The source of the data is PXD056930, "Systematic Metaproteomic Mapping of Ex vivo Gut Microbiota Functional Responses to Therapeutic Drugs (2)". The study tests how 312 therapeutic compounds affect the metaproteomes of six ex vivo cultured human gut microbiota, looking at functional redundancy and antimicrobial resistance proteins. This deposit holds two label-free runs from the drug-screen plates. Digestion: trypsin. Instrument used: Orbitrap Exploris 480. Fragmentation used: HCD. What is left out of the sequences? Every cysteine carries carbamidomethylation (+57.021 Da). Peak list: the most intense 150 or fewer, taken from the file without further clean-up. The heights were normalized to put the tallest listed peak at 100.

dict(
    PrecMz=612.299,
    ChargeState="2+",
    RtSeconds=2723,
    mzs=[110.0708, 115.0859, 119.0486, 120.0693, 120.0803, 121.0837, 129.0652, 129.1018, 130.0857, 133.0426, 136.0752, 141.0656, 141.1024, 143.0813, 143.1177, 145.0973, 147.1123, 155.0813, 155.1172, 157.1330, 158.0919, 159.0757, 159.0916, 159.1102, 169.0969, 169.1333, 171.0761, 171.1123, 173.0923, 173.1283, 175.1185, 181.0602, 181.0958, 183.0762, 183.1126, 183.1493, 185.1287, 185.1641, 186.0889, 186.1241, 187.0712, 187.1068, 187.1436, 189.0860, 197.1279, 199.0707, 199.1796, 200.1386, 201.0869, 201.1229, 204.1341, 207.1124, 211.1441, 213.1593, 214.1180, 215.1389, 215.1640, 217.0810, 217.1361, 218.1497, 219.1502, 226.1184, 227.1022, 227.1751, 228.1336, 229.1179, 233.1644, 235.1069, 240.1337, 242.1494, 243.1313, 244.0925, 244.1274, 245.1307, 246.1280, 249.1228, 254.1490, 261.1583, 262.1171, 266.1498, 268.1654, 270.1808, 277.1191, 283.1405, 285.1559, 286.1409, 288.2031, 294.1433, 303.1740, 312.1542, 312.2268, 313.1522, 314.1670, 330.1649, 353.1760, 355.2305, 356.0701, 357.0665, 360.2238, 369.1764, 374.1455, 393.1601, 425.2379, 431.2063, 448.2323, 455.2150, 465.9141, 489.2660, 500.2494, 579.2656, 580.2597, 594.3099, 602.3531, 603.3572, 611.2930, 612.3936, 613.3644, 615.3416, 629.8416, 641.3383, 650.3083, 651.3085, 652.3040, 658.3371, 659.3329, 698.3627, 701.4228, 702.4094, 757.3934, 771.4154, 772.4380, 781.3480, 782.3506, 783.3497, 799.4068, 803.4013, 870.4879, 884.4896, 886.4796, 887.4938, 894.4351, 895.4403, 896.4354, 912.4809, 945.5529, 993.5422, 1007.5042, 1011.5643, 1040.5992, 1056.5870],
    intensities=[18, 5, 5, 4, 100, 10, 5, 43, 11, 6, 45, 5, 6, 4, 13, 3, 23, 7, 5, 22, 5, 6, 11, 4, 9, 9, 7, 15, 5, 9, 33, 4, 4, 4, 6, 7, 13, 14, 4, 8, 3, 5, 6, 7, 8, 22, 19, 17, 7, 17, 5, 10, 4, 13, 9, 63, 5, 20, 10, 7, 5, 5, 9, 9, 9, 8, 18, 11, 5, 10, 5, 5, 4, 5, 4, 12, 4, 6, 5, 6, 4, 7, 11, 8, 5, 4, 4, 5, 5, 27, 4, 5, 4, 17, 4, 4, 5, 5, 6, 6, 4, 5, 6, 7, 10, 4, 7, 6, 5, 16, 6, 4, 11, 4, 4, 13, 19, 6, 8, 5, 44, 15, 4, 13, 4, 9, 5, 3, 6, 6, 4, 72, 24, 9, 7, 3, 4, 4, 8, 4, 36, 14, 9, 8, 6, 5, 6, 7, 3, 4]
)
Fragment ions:
y6: 781.35
y5: 650.31
y7: 894.44
y1: 175.12
b3-H2O: 312.15
y6 M+1: 782.35
b2-H2O: 199.07
b2: 217.08
b3: 330.16
y4: 579.27
y5 M+1: 651.31
y7 M+1: 895.44
y3: 448.23
y6 M+2: 783.35
y3-NH3: 431.21
a2: 189.09
imm C(cam): 133.04
b4-H2O: 425.24
y1-NH3: 158.09
y2: 288.20
Matches:
1) ESLLMAMCIR | 0.99
Mods: only the fixed ones
Calculated monoisotopic mass: 1222.5872 Da
Matched intensity: 25%
Cleavages seen: 8 of 9
Residues the ladder does not order: E1-S2